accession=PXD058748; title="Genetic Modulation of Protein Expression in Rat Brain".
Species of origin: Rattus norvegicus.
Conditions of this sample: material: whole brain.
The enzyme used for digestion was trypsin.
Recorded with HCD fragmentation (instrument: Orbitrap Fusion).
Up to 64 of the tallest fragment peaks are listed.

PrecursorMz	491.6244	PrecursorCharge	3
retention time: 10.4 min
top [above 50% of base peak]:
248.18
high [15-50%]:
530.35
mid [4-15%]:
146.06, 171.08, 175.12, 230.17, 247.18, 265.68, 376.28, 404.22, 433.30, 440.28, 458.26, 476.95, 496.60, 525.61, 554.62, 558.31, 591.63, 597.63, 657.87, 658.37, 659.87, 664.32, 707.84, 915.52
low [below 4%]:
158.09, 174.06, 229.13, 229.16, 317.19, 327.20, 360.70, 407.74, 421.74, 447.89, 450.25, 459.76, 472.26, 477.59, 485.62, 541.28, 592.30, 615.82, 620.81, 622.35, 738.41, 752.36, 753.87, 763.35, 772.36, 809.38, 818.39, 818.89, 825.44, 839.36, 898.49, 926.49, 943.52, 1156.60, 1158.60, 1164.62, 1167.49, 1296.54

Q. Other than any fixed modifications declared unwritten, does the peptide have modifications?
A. Yes. Modification(s): a TMT 6/10/11-plex tag on the N-terminus and a TMT 6/10/11-plex tag on K11.

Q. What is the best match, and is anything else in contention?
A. {"[TMT6plex]-ARPGSGSTPGK[TMT6plex]": "very strong, 99%"}

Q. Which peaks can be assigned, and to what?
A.
* 229.16 = b2++
* 230.17 = intact tag
* 265.68 = y3++
* 376.28 = y1
* 421.74 = b7++
* 433.30 = y2
* 440.28 = b2-NH3
* 472.26 = b8++
* 485.62 = p-H2O+++
* 530.35 = y3
* 738.41 = b6-NH3
* 825.44 = b7-NH3
* 915.52 = a8
* 926.49 = b8-NH3
* 943.52 = b8

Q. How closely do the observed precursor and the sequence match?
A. By calculation the m/z is 491.6244, which means an error of +0.1 ppm.

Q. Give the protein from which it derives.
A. U3 small nucleolar RNA-associated protein 18 homolog (Utp18, A0A8I5ZPJ9), residues 116 to 126.

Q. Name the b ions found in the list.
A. b2, b7 and b8.

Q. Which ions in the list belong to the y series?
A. y1, y2 and y3.